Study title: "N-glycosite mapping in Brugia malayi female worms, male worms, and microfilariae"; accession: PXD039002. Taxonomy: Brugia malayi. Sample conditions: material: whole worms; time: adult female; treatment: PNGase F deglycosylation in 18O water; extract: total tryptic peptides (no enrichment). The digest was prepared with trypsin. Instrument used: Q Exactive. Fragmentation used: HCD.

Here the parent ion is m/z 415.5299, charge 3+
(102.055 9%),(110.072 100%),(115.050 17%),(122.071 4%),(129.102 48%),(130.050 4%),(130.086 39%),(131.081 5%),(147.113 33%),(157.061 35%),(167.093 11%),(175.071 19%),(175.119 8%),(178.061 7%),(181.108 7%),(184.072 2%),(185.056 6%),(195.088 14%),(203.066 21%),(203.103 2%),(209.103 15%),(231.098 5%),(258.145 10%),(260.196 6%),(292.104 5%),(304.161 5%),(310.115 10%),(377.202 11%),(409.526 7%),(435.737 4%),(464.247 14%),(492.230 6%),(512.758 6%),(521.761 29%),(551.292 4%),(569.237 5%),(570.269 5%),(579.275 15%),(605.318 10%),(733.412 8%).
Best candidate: SDDGHKLDTEK
Est. probability: 99%
Modifications: none
Molecular formula: C50H81N15O22
Precursor mass error: -0.2 ppm
Intensity explained: 77%
Backbone bonds with an ion: 9 of 10
Precursor neutral mass: 1243.568 Da
Order taken from the database: T9-E10
Annotation: 102.055 -> immonium E; 110.072 -> immonium H; 129.102 -> y1-H2O; 130.086 -> y1-NH3; 147.113 -> y1; 167.093 -> int(GH-CO); 175.071 -> a2; 185.056 -> b2-H2O; 195.088 -> int(GH); 203.066 -> b2; 203.103 -> int(TE-CO); 231.098 -> int(TE); 258.145 -> y2-H2O; 310.115 -> int(DGH); 377.202 -> y3; 409.526 -> prec-H2O+++; 435.737 -> y7++; 464.247 -> y8++; 492.230 -> y4; 512.758 -> y9-H2O++; 521.761 -> y9++; 570.269 -> y10-H2O++; 579.275 -> y10++; 605.318 -> y5; 733.412 -> y6